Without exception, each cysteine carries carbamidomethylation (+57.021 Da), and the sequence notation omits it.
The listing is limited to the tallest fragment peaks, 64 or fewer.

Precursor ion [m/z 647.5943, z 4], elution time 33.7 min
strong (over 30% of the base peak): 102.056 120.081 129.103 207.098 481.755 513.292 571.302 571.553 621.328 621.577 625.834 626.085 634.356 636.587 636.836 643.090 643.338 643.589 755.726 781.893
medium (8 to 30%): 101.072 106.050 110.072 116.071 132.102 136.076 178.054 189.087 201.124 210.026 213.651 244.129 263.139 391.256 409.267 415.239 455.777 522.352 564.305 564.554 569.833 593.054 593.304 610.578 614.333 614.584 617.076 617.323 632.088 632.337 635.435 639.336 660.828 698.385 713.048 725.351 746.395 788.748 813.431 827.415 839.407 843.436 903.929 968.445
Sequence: RIRLLEEDLEQTESRRQEVTS
Est. probability: 99%
Theoretical neutral mass: 2586.3362 Da | Bond coverage: 11 of 20 | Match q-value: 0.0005 | Neutral mass: 2586.348 Da | Order not fixed by the main ion series: R1-R3, T12-E13, S14-V19
Annotated peaks: 101.072: immonium Q; 102.056: immonium E; 106.050: y1+; 189.087: y2-H2O+; 201.124: int VT; 207.098: y2+; 213.651: b3++; 391.256: b6++; 409.267: b3-NH3+; 455.777: b7++; 481.755: y8++; 513.292: b8++; 522.352: b4-NH3+; 569.833: b9++; 634.356: b10++; 635.435: b5-NH3+; 643.090: precursor-H2O++++; 643.338: precursor-NH3++++; 643.589: precursor-NH3++++ 13C; 660.828: y11++; 698.385: b11++; 725.351: y12++; 781.893: y13++; 813.431: b13++; 839.407: y14++; 903.929: y15++; 968.445: y16++

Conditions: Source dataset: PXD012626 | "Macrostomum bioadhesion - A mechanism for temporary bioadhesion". The origin of the sample is Macrostomum lignano. Sample conditions: strain: DV1; material: tail tissue; extract: deglycosylated. Proteins were cut into peptides with Lys-N. Which instrument and fragmentation? Q Exactive and HCD.